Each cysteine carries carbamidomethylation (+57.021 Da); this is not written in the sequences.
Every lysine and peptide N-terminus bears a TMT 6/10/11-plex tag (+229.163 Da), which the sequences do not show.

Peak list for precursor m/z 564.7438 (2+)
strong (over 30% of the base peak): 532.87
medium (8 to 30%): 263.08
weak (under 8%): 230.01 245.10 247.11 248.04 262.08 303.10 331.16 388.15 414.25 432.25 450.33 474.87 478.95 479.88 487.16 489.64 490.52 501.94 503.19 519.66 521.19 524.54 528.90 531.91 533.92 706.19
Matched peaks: 331.16 (a1)
Candidates:
  EM(+15.99)GCACR	toss-up

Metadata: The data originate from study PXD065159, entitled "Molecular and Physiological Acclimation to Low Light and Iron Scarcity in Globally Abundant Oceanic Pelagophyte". The specimen is from Pelagomonas calceolata. The study examines how the marine pelagophyte Pelagomonas calceolata acclimates to combined iron and light limitation. Cultures grown at high or low light and iron replete, deplete, or iron-resupplied were sampled at day and night for TMT-labelled proteomics, pooled into five TMT 10-plex sets with internal reference channels and fractionated by high-pH chromatography. The sample: strain: CCMP1756; material: cells; medium: Aquil synthetic seawater; mixed conditions: iron replete, deplete and resupply at high and low light, day and night, plus pooled reference; fraction: 10. Peptides were generated by digestion with trypsin. The peptide ions were fragmented by CID; the mass spectrometer was LTQ Orbitrap Velos. The fragment scans are low resolution (about ±0.5 m/z).